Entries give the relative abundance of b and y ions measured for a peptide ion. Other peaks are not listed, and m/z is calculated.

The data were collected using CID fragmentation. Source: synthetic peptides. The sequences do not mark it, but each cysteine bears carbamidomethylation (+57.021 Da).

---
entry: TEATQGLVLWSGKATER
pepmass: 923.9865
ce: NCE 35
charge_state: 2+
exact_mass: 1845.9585
ions:
- mz: 302.135
  intensity: 20
  assignment: "b3"
- mz: 304.162
  intensity: 10
  assignment: "y2"
- mz: 403.182
  intensity: 40
  assignment: "b4"
- mz: 405.209
  intensity: 60
  assignment: "y3"
- mz: 476.246
  intensity: 150
  assignment: "y4"
- mz: 524.283
  intensity: 10
  assignment: "y9 2+"
- mz: 531.241
  intensity: 20
  assignment: "b5"
- mz: 573.817
  intensity: 20
  assignment: "y10 2+"
- mz: 588.262
  intensity: 30
  assignment: "b6"
- mz: 604.341
  intensity: 50
  assignment: "y5"
- mz: 630.359
  intensity: 10
  assignment: "y11 2+"
- mz: 658.870
  intensity: 50
  assignment: "y12 2+"
- mz: 661.363
  intensity: 260
  assignment: "y6"
- mz: 701.346
  intensity: 40
  assignment: "b7"
- mz: 721.886
  intensity: 180
  assignment: "b14 2+"
- mz: 722.899
  intensity: 70
  assignment: "y13 2+"
- mz: 748.395
  intensity: 640
  assignment: "y7"
- mz: 772.409
  intensity: 20
  assignment: "b15 2+"
- mz: 773.423
  intensity: 260
  assignment: "y14 2+"
- mz: 800.415
  intensity: 180
  assignment: "b8"
- mz: 808.941
  intensity: 260
  assignment: "y15 2+"
- mz: 873.463
  intensity: 60
  assignment: "y16 2+"
- mz: 913.499
  intensity: 40
  assignment: "b9"
- mz: 934.474
  intensity: 720
  assignment: "y8"
- mz: 1047.558
  intensity: 1000
  assignment: "y9"
- mz: 1099.578
  intensity: 60
  assignment: "b10"
- mz: 1146.627
  intensity: 640
  assignment: "y10"
- mz: 1186.610
  intensity: 40
  assignment: "b11"
- mz: 1259.711
  intensity: 150
  assignment: "y11"
- mz: 1316.732
  intensity: 420
  assignment: "y12"
- mz: 1371.727
  intensity: 30
  assignment: "b13"
- mz: 1442.764
  intensity: 50
  assignment: "b14"
- mz: 1444.791
  intensity: 90
  assignment: "y13"
- mz: 1543.812
  intensity: 20
  assignment: "b15"
- mz: 1545.838
  intensity: 20
  assignment: "y14"
- mz: 1616.875
  intensity: 10
  assignment: "y15"
- mz: 1672.854
  intensity: 50
  assignment: "b16"

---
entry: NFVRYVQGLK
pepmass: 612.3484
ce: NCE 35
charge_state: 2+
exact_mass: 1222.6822
ions:
- mz: 260.197
  intensity: 45
  assignment: "y2"
- mz: 262.119
  intensity: 68
  assignment: "b2"
- mz: 317.218
  intensity: 273
  assignment: "y3"
- mz: 361.187
  intensity: 80
  assignment: "b3"
- mz: 390.214
  intensity: 80
  assignment: "b6 2+"
- mz: 432.259
  intensity: 23
  assignment: "y7 2+"
- mz: 445.277
  intensity: 136
  assignment: "y4"
- mz: 454.243
  intensity: 34
  assignment: "b7 2+"
- mz: 481.793
  intensity: 148
  assignment: "y8 2+"
- mz: 482.754
  intensity: 182
  assignment: "b8 2+"
- mz: 517.288
  intensity: 148
  assignment: "b4"
- mz: 539.296
  intensity: 23
  assignment: "b9 2+"
- mz: 544.345
  intensity: 68
  assignment: "y5"
- mz: 555.327
  intensity: 136
  assignment: "y9 2+"
- mz: 680.352
  intensity: 57
  assignment: "b5"
- mz: 707.409
  intensity: 170
  assignment: "y6"
- mz: 779.420
  intensity: 398
  assignment: "b6"
- mz: 863.510
  intensity: 182
  assignment: "y7"
- mz: 907.478
  intensity: 659
  assignment: "b7"
- mz: 962.578
  intensity: 182
  assignment: "y8"
- mz: 964.500
  intensity: 625
  assignment: "b8"
- mz: 1077.584
  intensity: 1000
  assignment: "b9"

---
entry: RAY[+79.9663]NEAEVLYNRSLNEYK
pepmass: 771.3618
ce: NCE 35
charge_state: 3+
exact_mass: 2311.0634
ions:
- mz: 310.176
  intensity: 120
  assignment: "y2"
- mz: 393.153
  intensity: 20
  assignment: "b6 2+"
- mz: 439.219
  intensity: 20
  assignment: "y3"
- mz: 457.674
  intensity: 20
  assignment: "b7 2+"
- mz: 507.208
  intensity: 30
  assignment: "b8 2+"
- mz: 512.265
  intensity: 30
  assignment: "y8 2+"
- mz: 553.262
  intensity: 40
  assignment: "y4"
- mz: 563.750
  intensity: 10
  assignment: "b9 2+"
- mz: 585.218
  intensity: 30
  assignment: "b4"
- mz: 593.796
  intensity: 40
  assignment: "y9 2+"
- mz: 650.338
  intensity: 30
  assignment: "y10 2+"
- mz: 666.346
  intensity: 20
  assignment: "y5"
- mz: 699.872
  intensity: 190
  assignment: "y11 2+"
- mz: 702.303
  intensity: 10
  assignment: "b11 2+"
- mz: 714.261
  intensity: 150
  assignment: "b5"
- mz: 753.378
  intensity: 160
  assignment: "y6"
- mz: 780.354
  intensity: 40
  assignment: "b12 2+"
- mz: 785.298
  intensity: 50
  assignment: "b6"
- mz: 799.912
  intensity: 50
  assignment: "y13 2+"
- mz: 880.412
  intensity: 40
  assignment: "b14 2+"
- mz: 909.479
  intensity: 20
  assignment: "y7"
- mz: 914.340
  intensity: 210
  assignment: "b7"
- mz: 921.455
  intensity: 10
  assignment: "y15 2+"
- mz: 937.433
  intensity: 210
  assignment: "b15 2+"
- mz: 1001.955
  intensity: 1000
  assignment: "b16 2+"
- mz: 1013.409
  intensity: 140
  assignment: "b8"
- mz: 1023.522
  intensity: 40
  assignment: "y8"
- mz: 1042.970
  intensity: 10
  assignment: "y16 2+"
- mz: 1078.488
  intensity: 30
  assignment: "y17 2+"
- mz: 1083.486
  intensity: 300
  assignment: "b17 2+"
- mz: 1126.493
  intensity: 60
  assignment: "b9"
- mz: 1186.585
  intensity: 60
  assignment: "y9"
- mz: 1289.556
  intensity: 20
  assignment: "b10"
- mz: 1299.669
  intensity: 20
  assignment: "y10"

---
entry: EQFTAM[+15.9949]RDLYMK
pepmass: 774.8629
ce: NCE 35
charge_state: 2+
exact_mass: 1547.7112
ions:
- mz: 258.108
  intensity: 57
  assignment: "b2"
- mz: 278.153
  intensity: 151
  assignment: "y2"
- mz: 413.218
  intensity: 19
  assignment: "y6 2+"
- mz: 440.703
  intensity: 38
  assignment: "b7 2+"
- mz: 441.217
  intensity: 151
  assignment: "y3"
- mz: 486.736
  intensity: 38
  assignment: "y7 2+"
- mz: 498.216
  intensity: 57
  assignment: "b8 2+"
- mz: 522.254
  intensity: 57
  assignment: "y8 2+"
- mz: 554.301
  intensity: 528
  assignment: "y4"
- mz: 572.778
  intensity: 151
  assignment: "y9 2+"
- mz: 577.262
  intensity: 19
  assignment: "b5"
- mz: 636.290
  intensity: 94
  assignment: "b10 2+"
- mz: 646.312
  intensity: 245
  assignment: "y10 2+"
- mz: 669.328
  intensity: 509
  assignment: "y5"
- mz: 701.810
  intensity: 151
  assignment: "b11 2+"
- mz: 710.342
  intensity: 1000
  assignment: "y11 2+"
- mz: 724.297
  intensity: 113
  assignment: "b6"
- mz: 825.429
  intensity: 151
  assignment: "y6"
- mz: 880.398
  intensity: 38
  assignment: "b7"
- mz: 972.464
  intensity: 76
  assignment: "y7"
- mz: 995.425
  intensity: 415
  assignment: "b8"
- mz: 1043.501
  intensity: 57
  assignment: "y8"
- mz: 1108.509
  intensity: 189
  assignment: "b9"
- mz: 1144.549
  intensity: 113
  assignment: "y9"
- mz: 1271.573
  intensity: 283
  assignment: "b10"
- mz: 1291.617
  intensity: 113
  assignment: "y10"
- mz: 1402.613
  intensity: 302
  assignment: "b11"
- mz: 1419.676
  intensity: 38
  assignment: "y11"

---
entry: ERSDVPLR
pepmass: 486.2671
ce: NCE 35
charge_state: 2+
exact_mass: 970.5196
ions:
- mz: 175.119
  intensity: 220
  assignment: "y1"
- mz: 286.151
  intensity: 100
  assignment: "b2"
- mz: 288.203
  intensity: 20
  assignment: "y2"
- mz: 342.669
  intensity: 50
  assignment: "b6 2+"
- mz: 373.183
  intensity: 60
  assignment: "b3"
- mz: 385.256
  intensity: 440
  assignment: "y3"
- mz: 421.746
  intensity: 1000
  assignment: "y7 2+"
- mz: 587.278
  intensity: 180
  assignment: "b5"
- mz: 599.351
  intensity: 40
  assignment: "y5"
- mz: 686.383
  intensity: 160
  assignment: "y6"
- mz: 797.415
  intensity: 200
  assignment: "b7"
- mz: 842.484
  intensity: 10
  assignment: "y7"

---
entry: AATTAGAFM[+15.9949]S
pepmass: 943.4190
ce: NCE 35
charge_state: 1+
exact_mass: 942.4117
ions:
- mz: 400.154
  intensity: 80
  assignment: "y3"
- mz: 471.191
  intensity: 40
  assignment: "y4"
- mz: 473.235
  intensity: 30
  assignment: "b6"
- mz: 528.212
  intensity: 190
  assignment: "y5"
- mz: 544.273
  intensity: 110
  assignment: "b7"
- mz: 599.249
  intensity: 200
  assignment: "y6"
- mz: 691.341
  intensity: 240
  assignment: "b8"
- mz: 700.297
  intensity: 200
  assignment: "y7"
- mz: 801.345
  intensity: 180
  assignment: "y8"
- mz: 838.376
  intensity: 1000
  assignment: "b9"
- mz: 872.382
  intensity: 20
  assignment: "y9"

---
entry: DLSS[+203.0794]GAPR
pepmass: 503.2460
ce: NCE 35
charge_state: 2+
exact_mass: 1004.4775
ions:
- mz: 175.119
  intensity: 20
  assignment: "y1"
- mz: 200.619
  intensity: 10
  assignment: "y4 2+"
- mz: 229.118
  intensity: 1000
  assignment: "b2"
- mz: 272.172
  intensity: 860
  assignment: "y2"
- mz: 316.150
  intensity: 370
  assignment: "b3"
- mz: 343.209
  intensity: 100
  assignment: "y3"
- mz: 345.674
  intensity: 10
  assignment: "y5 2+"
- mz: 389.190
  intensity: 350
  assignment: "y6 2+"
- mz: 400.230
  intensity: 580
  assignment: "y4"
- mz: 445.733
  intensity: 40
  assignment: "y7 2+"
- mz: 606.262
  intensity: 50
  assignment: "b4"
- mz: 663.283
  intensity: 20
  assignment: "b5"
- mz: 690.342
  intensity: 220
  assignment: "y5"
- mz: 734.320
  intensity: 290
  assignment: "b6"
- mz: 777.374
  intensity: 970
  assignment: "y6"

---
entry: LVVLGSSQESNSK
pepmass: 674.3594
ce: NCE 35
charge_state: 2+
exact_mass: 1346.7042
ions:
- mz: 213.160
  intensity: 150
  assignment: "b2"
- mz: 234.145
  intensity: 30
  assignment: "y2"
- mz: 312.228
  intensity: 260
  assignment: "b3"
- mz: 348.188
  intensity: 50
  assignment: "y3"
- mz: 425.312
  intensity: 150
  assignment: "b4"
- mz: 435.220
  intensity: 120
  assignment: "y4"
- mz: 482.334
  intensity: 80
  assignment: "b5"
- mz: 518.749
  intensity: 100
  assignment: "y10 2+"
- mz: 564.262
  intensity: 100
  assignment: "y5"
- mz: 568.283
  intensity: 550
  assignment: "y11 2+"
- mz: 569.366
  intensity: 60
  assignment: "b6"
- mz: 617.817
  intensity: 20
  assignment: "y12 2+"
- mz: 656.398
  intensity: 160
  assignment: "b7"
- mz: 692.321
  intensity: 80
  assignment: "y6"
- mz: 779.353
  intensity: 160
  assignment: "y7"
- mz: 784.456
  intensity: 50
  assignment: "b8"
- mz: 866.385
  intensity: 260
  assignment: "y8"
- mz: 913.499
  intensity: 100
  assignment: "b9"
- mz: 923.406
  intensity: 1000
  assignment: "y9"
- mz: 1000.531
  intensity: 60
  assignment: "b10"
- mz: 1036.491
  intensity: 370
  assignment: "y10"
- mz: 1114.574
  intensity: 40
  assignment: "b11"
- mz: 1135.559
  intensity: 200
  assignment: "y11"
- mz: 1201.606
  intensity: 20
  assignment: "b12"

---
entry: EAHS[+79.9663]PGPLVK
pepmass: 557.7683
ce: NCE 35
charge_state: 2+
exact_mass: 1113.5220
ions:
- mz: 246.181
  intensity: 50
  assignment: "y2"
- mz: 257.173
  intensity: 150
  assignment: "y5 2+"
- mz: 301.602
  intensity: 240
  assignment: "b5 2+"
- mz: 338.146
  intensity: 60
  assignment: "b3"
- mz: 359.265
  intensity: 10
  assignment: "y3"
- mz: 389.199
  intensity: 310
  assignment: "y7 2+"
- mz: 435.181
  intensity: 40
  assignment: "b8 2+"
- mz: 456.318
  intensity: 180
  assignment: "y4"
- mz: 457.728
  intensity: 1000
  assignment: "y8 2+"
- mz: 484.716
  intensity: 60
  assignment: "b9 2+"
- mz: 493.247
  intensity: 190
  assignment: "y9 2+"
- mz: 505.144
  intensity: 210
  assignment: "b4"
- mz: 513.340
  intensity: 60
  assignment: "y5"
- mz: 610.392
  intensity: 740
  assignment: "y6"
- mz: 659.219
  intensity: 40
  assignment: "b6"
- mz: 777.391
  intensity: 190
  assignment: "y7"
- mz: 869.355
  intensity: 40
  assignment: "b8"
- mz: 914.450
  intensity: 20
  assignment: "y8"
- mz: 968.424
  intensity: 130
  assignment: "b9"
- mz: 985.487
  intensity: 10
  assignment: "y9"

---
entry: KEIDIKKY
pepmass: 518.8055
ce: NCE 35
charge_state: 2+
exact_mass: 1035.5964
ions:
- mz: 182.081
  intensity: 21
  assignment: "y1"
- mz: 258.145
  intensity: 83
  assignment: "b2"
- mz: 276.181
  intensity: 21
  assignment: "y4 2+"
- mz: 310.176
  intensity: 542
  assignment: "y2"
- mz: 371.229
  intensity: 104
  assignment: "b3"
- mz: 390.237
  intensity: 42
  assignment: "y6 2+"
- mz: 428.269
  intensity: 1000
  assignment: "b7 2+"
- mz: 438.271
  intensity: 271
  assignment: "y3"
- mz: 454.758
  intensity: 146
  assignment: "y7 2+"
- mz: 486.256
  intensity: 562
  assignment: "b4"
- mz: 551.355
  intensity: 458
  assignment: "y4"
- mz: 599.340
  intensity: 375
  assignment: "b5"
- mz: 666.382
  intensity: 208
  assignment: "y5"
- mz: 727.435
  intensity: 854
  assignment: "b6"
- mz: 779.466
  intensity: 312
  assignment: "y6"
- mz: 855.530
  intensity: 83
  assignment: "b7"
- mz: 908.509
  intensity: 438
  assignment: "y7"

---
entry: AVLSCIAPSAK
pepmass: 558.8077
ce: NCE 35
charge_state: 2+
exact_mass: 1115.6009
ions:
- mz: 171.113
  intensity: 50
  assignment: "b2"
- mz: 284.197
  intensity: 90
  assignment: "b3"
- mz: 305.182
  intensity: 30
  assignment: "y3"
- mz: 371.229
  intensity: 60
  assignment: "b4"
- mz: 373.697
  intensity: 50
  assignment: "y7 2+"
- mz: 402.235
  intensity: 1000
  assignment: "y4"
- mz: 417.213
  intensity: 30
  assignment: "y8 2+"
- mz: 473.272
  intensity: 930
  assignment: "y5"
- mz: 523.289
  intensity: 80
  assignment: "y10 2+"
- mz: 531.260
  intensity: 140
  assignment: "b5"
- mz: 586.356
  intensity: 200
  assignment: "y6"
- mz: 644.344
  intensity: 190
  assignment: "b6"
- mz: 715.381
  intensity: 730
  assignment: "b7"
- mz: 746.387
  intensity: 210
  assignment: "y7"
- mz: 812.433
  intensity: 30
  assignment: "b8"
- mz: 833.419
  intensity: 410
  assignment: "y8"
- mz: 899.466
  intensity: 10
  assignment: "b9"
- mz: 946.503
  intensity: 240
  assignment: "y9"
- mz: 970.503
  intensity: 50
  assignment: "b10"